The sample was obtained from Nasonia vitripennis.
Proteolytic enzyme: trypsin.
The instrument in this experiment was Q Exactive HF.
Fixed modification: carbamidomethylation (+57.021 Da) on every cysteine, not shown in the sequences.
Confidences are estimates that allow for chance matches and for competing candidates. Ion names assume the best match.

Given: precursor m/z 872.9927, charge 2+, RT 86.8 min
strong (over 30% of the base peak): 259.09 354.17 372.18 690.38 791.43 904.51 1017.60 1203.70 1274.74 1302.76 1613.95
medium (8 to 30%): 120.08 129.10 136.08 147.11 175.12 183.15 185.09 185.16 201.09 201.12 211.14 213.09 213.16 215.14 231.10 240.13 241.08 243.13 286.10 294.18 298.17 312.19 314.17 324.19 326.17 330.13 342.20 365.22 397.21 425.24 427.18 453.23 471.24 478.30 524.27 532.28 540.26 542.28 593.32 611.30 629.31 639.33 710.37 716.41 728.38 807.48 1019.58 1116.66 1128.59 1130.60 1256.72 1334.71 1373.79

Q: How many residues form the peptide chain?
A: Residue count: 16.

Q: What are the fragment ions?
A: 120.08 -> Imm-F; 129.10 -> y_1-H2O; 147.11 -> y_1; 185.09 -> int(PD-CO); 185.16 -> int(LV-CO); 213.09 -> int(PD); 213.16 -> int(LV); 215.14 -> int(LT); 231.10 -> a_2; 241.08 -> b_2-H2O; 243.13 -> int(EL); 259.09 -> b_2; 294.18 -> y_2; 312.19 -> int(LTP); 324.19 -> int(ELV-H2O); 326.17 -> int(PDL); 342.20 -> int(ELV); 354.17 -> b_3-H2O; 365.22 -> y_3; 372.18 -> b_3; 397.21 -> int(PDLA); 453.23 -> b_4-H2O; 471.24 -> b_4; 478.30 -> y_4; 524.27 -> b_5-H2O; 542.28 -> b_5; 611.30 -> b_6-H2O; 629.31 -> b_6; 690.38 -> y_6; 710.37 -> b_7-H2O; 728.38 -> b_7; 791.43 -> y_7; 904.51 -> y_8; 1017.60 -> y_9; 1116.66 -> y_10; 1203.70 -> y_11; 1256.72 -> y_12-H2O; 1274.74 -> y_12; 1373.79 -> y_13

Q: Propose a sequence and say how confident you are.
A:
1. EELVASVLLTPDLAFK, 99%

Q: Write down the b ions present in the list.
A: b2, b3, b4, b5, b6 and b7.